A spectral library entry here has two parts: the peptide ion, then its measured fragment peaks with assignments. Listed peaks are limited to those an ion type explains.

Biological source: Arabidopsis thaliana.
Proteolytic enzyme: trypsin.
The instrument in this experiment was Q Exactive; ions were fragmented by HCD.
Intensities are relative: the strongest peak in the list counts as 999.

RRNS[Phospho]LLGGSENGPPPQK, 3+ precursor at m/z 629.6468
248.641   185 b4-H3PO4 2+
297.629   100 b4 2+
305.183   439 b5-H3PO4 2+
372.224   145 y3
410.713   187 b6 2+
439.225   99 b7 2+
469.276   107 y4
502.245   61 b9-H2O 2+
566.329   125 y5
575.771   61 b10 2+
576.273   62 b10 2+ 13C
596.987   999 prec-H3PO4 3+
612.316   149 b12-H3PO4 2+
623.351   64 y6
623.642   141 prec-H2O 3+
623.973   276 prec-NH3 3+
632.792   64 b11 2+
660.840   84 b13-H3PO4 2+
661.298   257 b12 2+
709.368   56 b14-H3PO4 2+
709.832   70 b13 2+
737.393   78 y7
821.922   64 b16-H3PO4 2+
870.917   71 b16 2+
1010.490   74 y10
1067.513   252 y11
1180.600   92 y12
Posterior probability: 0.99